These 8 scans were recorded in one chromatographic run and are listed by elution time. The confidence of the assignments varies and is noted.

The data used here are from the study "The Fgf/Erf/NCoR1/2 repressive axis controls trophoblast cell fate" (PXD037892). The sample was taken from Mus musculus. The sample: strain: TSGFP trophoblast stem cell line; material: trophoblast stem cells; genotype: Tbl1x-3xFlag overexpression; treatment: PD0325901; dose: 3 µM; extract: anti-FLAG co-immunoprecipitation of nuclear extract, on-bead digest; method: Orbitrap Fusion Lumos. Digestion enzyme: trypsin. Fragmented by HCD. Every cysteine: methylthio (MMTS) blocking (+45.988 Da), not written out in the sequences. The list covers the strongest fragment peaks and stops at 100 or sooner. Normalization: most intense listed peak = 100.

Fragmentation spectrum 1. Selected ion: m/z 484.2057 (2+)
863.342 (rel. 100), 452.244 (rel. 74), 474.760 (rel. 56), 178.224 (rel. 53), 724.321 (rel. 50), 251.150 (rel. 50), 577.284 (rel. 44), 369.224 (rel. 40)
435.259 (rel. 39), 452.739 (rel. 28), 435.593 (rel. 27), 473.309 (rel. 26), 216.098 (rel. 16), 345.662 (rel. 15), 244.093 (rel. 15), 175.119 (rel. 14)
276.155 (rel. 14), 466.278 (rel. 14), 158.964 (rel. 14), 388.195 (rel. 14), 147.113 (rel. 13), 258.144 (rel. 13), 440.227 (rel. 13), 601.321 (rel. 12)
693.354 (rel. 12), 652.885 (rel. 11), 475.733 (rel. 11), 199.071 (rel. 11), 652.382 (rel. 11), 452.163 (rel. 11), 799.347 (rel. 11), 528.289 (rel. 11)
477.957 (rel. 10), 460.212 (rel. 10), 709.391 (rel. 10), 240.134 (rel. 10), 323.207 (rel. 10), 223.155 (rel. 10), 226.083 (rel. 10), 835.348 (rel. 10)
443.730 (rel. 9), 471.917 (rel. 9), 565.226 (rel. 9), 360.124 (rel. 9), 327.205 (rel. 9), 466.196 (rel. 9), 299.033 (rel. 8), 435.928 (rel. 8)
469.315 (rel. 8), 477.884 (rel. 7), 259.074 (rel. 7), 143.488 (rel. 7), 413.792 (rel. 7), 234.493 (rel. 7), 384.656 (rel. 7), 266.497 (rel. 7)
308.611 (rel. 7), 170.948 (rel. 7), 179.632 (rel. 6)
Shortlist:
1) NEM[+15.9949]TAEEK [65%]
Peak annotations: y1 at 147.113 | a2 at 216.098 | b2-H2O at 226.083 | b2 at 244.093 | y2-H2O at 258.144 | y2 at 276.155 | y5 at 577.284 | y6 at 724.321 | y7-H2O at 835.348

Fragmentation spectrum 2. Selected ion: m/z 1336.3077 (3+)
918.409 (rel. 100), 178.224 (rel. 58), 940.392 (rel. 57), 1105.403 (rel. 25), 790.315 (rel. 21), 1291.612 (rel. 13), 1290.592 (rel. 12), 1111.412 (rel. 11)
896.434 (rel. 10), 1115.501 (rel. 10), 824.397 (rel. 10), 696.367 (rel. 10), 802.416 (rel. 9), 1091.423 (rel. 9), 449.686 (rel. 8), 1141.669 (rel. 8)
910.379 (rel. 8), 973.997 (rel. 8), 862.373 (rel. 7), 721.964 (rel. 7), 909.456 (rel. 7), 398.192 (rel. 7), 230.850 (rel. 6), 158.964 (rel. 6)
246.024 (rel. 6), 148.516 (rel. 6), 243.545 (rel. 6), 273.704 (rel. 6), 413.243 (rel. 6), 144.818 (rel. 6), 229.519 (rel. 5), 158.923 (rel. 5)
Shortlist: unidentified

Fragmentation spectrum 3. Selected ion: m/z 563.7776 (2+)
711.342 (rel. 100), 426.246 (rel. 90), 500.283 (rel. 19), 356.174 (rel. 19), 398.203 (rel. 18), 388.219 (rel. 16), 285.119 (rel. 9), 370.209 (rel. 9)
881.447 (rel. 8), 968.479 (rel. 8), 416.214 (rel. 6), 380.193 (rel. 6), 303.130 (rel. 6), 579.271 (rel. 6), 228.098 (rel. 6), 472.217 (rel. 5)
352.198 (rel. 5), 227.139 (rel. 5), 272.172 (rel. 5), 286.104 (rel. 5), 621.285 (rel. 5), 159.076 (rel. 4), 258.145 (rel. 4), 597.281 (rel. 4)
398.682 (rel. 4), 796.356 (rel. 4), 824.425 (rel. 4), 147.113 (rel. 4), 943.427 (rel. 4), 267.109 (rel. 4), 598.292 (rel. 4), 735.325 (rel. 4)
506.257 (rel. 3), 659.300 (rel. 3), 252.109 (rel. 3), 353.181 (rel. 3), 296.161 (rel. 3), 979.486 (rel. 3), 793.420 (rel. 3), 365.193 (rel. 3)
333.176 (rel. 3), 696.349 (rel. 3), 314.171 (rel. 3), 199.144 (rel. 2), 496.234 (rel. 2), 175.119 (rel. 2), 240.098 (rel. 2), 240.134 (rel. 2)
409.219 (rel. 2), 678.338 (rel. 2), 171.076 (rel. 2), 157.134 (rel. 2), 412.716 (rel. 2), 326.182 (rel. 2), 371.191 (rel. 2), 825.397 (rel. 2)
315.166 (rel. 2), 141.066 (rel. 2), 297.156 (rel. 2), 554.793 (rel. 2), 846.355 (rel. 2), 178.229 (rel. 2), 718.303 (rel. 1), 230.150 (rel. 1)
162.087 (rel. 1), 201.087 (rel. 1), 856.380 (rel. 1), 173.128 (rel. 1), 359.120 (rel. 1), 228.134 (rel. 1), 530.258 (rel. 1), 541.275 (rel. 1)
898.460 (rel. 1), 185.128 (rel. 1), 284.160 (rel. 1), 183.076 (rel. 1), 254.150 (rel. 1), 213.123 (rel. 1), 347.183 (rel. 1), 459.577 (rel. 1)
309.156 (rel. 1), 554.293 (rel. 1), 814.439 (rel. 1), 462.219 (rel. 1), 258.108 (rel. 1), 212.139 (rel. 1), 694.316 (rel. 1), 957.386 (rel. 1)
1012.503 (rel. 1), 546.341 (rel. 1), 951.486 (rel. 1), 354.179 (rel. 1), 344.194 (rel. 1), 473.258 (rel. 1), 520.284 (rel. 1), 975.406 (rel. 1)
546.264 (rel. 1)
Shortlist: not identified

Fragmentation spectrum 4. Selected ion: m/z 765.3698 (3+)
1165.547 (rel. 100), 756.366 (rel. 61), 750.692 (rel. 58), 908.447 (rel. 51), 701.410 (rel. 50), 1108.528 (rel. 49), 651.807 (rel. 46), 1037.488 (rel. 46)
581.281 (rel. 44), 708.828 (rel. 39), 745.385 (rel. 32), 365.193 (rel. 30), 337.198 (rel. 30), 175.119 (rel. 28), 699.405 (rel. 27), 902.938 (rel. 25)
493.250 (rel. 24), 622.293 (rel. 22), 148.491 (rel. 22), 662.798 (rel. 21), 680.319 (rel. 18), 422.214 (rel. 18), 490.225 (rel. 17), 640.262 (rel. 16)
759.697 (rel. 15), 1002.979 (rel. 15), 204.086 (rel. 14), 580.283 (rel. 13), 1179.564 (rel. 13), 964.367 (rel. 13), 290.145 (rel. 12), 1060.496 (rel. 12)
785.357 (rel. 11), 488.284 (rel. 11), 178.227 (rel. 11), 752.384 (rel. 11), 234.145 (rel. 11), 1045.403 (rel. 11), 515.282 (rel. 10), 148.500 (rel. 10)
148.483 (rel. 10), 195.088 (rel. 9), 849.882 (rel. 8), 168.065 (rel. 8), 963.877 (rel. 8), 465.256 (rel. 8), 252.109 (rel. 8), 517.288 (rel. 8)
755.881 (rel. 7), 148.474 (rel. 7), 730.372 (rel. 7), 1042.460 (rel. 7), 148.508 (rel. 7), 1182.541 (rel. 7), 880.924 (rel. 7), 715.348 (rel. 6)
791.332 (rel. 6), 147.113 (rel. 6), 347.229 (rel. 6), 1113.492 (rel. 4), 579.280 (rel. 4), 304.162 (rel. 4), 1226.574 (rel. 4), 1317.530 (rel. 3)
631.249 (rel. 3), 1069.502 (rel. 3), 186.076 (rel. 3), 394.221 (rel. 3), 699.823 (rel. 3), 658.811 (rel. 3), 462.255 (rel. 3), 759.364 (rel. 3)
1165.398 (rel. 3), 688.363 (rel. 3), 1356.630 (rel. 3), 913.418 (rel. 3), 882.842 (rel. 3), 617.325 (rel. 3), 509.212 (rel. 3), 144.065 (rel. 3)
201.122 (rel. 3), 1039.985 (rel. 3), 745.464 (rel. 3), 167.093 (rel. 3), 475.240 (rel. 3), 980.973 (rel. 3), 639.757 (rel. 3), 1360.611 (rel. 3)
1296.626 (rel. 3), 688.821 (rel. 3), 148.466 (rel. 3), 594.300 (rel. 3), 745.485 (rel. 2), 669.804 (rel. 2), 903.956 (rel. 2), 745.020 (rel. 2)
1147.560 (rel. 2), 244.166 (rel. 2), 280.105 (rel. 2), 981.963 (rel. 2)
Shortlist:
1) TPLQRPQRPQEGDWDAEDR [40%]
Peak annotations: y1 at 175.119 | y2 at 290.145 | y4 at 490.225 | b13++ at 752.384 | precursor-H2O+++ at 759.364 | precursor-NH3+++ at 759.697 | y6 at 791.332 | y14++ at 849.882 | b15++ at 902.938 | b17++ at 1002.979 | y17-NH3++ at 1039.985 | b18++ at 1060.496 | y11 at 1317.530

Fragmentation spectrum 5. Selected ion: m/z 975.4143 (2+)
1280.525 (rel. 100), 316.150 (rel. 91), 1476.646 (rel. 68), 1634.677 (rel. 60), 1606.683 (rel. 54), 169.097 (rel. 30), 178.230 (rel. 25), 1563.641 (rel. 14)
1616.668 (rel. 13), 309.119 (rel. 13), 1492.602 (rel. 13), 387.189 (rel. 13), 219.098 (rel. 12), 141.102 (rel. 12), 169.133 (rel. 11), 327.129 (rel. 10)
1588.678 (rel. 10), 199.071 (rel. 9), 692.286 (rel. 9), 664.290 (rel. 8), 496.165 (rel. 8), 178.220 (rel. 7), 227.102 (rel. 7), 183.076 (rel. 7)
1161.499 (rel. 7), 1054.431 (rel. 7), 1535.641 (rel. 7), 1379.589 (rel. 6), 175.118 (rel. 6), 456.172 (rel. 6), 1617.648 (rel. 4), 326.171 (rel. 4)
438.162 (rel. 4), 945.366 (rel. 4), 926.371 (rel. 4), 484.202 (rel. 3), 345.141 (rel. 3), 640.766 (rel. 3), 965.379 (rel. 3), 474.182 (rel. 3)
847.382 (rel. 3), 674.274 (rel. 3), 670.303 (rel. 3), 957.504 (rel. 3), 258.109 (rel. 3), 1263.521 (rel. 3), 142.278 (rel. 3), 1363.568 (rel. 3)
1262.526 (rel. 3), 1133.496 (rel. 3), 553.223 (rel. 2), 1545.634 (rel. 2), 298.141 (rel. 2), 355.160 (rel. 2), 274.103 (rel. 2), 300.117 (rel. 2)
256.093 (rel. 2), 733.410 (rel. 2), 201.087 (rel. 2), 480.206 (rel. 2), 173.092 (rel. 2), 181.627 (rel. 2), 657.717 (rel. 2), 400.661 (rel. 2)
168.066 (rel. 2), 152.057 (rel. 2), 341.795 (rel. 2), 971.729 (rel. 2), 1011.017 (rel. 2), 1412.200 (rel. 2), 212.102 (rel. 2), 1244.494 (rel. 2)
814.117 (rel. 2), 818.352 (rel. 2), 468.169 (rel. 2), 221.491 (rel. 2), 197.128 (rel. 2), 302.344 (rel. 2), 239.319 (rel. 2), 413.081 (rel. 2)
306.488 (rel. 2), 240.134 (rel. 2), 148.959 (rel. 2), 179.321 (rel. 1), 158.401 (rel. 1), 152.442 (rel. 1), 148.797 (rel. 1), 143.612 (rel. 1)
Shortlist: unassigned

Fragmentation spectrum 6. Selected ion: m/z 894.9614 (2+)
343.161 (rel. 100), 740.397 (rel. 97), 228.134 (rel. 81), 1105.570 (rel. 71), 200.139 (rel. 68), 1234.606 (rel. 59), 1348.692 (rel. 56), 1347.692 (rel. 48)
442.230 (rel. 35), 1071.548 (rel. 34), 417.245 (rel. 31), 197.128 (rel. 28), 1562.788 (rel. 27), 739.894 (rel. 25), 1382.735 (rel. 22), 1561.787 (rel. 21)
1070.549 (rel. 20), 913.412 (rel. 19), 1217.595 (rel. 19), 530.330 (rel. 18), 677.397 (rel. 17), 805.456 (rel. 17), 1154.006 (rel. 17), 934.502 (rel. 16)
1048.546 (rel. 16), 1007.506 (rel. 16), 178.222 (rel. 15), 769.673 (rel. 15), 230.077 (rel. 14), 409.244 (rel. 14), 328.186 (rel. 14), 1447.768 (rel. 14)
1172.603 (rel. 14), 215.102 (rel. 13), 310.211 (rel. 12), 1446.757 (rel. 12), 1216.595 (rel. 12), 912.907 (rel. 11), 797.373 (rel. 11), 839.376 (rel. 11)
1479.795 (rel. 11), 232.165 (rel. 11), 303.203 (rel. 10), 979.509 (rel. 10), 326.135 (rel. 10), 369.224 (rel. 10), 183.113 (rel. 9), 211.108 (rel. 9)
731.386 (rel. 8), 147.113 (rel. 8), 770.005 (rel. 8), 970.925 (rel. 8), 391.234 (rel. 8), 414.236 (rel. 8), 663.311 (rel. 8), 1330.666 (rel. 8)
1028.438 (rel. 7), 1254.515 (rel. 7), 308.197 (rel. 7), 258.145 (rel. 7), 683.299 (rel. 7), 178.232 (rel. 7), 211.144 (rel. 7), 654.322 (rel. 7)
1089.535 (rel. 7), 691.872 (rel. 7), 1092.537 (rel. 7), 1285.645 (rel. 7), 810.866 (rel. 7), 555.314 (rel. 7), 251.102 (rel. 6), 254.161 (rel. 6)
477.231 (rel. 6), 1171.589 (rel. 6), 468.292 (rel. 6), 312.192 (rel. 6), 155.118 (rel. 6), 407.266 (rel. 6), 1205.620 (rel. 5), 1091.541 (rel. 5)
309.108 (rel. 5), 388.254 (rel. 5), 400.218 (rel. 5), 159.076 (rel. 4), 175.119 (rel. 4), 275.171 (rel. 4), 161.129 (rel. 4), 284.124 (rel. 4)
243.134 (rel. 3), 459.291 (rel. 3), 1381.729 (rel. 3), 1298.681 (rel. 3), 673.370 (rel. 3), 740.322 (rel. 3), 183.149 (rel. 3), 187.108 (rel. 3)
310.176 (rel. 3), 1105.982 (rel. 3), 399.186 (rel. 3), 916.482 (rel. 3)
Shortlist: unidentified

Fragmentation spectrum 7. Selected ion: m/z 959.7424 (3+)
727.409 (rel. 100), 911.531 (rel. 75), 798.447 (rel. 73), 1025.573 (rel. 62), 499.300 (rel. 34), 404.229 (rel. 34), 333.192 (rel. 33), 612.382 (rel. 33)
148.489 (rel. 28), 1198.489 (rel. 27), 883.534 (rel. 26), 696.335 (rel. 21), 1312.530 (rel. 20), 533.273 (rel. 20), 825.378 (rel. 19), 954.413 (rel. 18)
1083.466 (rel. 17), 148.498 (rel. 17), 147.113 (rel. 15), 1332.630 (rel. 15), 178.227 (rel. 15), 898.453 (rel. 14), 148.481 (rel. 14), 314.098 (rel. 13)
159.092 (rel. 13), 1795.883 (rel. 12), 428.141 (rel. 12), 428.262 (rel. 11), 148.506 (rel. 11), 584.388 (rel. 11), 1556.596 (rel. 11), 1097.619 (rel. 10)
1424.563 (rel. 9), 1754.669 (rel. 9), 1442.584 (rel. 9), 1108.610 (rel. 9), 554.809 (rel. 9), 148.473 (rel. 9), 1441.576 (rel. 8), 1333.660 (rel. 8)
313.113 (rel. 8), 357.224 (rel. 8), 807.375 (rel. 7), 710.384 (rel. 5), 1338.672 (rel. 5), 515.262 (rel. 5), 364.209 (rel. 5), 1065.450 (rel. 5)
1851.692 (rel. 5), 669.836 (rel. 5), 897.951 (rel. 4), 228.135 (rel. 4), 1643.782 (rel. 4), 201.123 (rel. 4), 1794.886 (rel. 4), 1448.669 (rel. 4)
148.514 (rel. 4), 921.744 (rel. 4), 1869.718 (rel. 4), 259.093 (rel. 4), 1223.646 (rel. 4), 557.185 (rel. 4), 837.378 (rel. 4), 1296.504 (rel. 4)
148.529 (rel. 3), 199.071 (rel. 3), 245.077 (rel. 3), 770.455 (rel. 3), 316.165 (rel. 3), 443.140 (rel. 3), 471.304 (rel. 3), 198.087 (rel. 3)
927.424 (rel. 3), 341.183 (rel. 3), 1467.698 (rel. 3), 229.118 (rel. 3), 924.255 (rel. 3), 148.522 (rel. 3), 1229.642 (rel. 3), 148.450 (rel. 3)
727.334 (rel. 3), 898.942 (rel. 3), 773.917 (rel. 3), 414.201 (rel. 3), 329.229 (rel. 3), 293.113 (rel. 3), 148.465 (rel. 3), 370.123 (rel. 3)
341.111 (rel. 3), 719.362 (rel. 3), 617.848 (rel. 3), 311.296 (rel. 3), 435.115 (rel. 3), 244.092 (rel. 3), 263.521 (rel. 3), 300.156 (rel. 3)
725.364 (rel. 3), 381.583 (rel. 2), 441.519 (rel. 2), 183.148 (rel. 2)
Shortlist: unidentified

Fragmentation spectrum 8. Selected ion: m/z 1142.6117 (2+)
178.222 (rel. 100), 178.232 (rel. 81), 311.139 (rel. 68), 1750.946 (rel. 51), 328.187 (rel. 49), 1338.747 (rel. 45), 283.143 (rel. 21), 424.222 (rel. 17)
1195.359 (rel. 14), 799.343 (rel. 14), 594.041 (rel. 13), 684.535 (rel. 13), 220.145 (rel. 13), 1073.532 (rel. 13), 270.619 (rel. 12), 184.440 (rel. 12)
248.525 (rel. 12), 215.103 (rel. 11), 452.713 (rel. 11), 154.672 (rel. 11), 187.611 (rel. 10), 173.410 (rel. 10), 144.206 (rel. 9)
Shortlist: not identified